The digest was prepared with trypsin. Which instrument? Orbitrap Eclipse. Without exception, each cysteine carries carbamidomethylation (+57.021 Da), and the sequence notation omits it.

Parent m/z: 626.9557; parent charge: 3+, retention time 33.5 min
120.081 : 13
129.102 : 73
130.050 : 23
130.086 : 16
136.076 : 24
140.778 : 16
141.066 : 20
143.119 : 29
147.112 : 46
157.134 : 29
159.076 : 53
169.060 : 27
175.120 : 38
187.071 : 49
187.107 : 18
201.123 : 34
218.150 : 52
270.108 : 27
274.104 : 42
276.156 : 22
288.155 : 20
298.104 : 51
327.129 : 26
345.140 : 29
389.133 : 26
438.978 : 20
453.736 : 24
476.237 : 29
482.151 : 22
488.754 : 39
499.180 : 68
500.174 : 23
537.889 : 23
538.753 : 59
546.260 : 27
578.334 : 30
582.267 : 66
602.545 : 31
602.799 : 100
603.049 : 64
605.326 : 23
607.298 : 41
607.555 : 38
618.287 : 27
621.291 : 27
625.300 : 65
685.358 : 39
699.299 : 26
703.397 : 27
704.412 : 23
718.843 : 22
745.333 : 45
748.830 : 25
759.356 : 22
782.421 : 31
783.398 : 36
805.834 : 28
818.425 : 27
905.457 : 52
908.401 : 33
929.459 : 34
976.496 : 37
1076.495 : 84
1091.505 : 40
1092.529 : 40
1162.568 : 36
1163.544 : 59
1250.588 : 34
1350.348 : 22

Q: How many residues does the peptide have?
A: A total of 18 residues.

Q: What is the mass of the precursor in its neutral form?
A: Taking the proton mass 1.00728 off the m/z and then multiplying by 3 gives 1877.845 Da.

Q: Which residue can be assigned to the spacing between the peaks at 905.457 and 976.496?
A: Measured gap 71.039 versus residue mass 71.037: a match to alanine (A).

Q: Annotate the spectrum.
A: y(1) 147.112, y(2) 218.150, y(4) 476.237, y(6) 703.397, y(7) 818.425, y(8) 905.457, y(9) 976.496, y(9)++ 488.754, y(10)++ 546.260, y(11) 1162.568, y(12)++ 625.300, y(1)-H2O 129.102, y(1)-NH3 130.086, y(2)-NH3 201.123, b(2)-NH3 169.060, b(3)-NH3 298.104, b(5)-H2O 499.180, b(7)-H2O 699.299, int(GES) 274.104, int(SADA) 345.140, int(GESD) 389.133

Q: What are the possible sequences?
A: QGESDISADASDVKEEAK, 99%

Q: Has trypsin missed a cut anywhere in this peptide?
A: 1: after K14.

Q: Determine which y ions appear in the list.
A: y1, y2, y4, y6, y7, y8, y9, y10, y11 and y12.